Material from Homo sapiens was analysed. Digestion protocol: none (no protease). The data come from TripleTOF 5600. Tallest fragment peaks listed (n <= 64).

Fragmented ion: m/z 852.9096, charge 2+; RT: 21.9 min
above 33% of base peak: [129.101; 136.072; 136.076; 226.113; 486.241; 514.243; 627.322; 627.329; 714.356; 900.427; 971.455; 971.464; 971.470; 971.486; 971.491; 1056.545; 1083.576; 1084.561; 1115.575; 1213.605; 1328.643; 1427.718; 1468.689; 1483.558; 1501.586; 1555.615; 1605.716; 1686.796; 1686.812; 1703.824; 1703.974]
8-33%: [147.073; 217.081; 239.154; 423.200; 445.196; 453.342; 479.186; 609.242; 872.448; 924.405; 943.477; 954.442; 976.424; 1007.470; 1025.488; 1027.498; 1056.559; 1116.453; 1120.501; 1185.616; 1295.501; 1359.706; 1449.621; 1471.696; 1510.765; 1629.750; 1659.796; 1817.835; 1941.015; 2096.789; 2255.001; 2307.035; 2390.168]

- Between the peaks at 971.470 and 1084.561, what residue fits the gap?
  Measured gap 113.091 versus residue mass 113.084: a match to leucine or isoleucine (L/I).

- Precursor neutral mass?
  1703.805 Da, where the mass equals 2 times (m/z − 1.00728).

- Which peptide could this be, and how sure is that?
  {"RNNEISWAIEDASEA": "almost certain, 99%"}

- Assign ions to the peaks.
    486.24 b8++
  514.24 b4
  627.32 b5
  714.36 b6
  872.45 a7
  900.43 b7
  943.48 a8
  954.44 b8-NH3
  971.47 b8
  1056.56 a9
  1084.56 b9
  1185.62 a10
  1213.61 b10
  1328.64 b11
  1468.69 b13-H2O

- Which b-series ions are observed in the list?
  b4, b5, b6, b7, b8, b9, b10 and b11.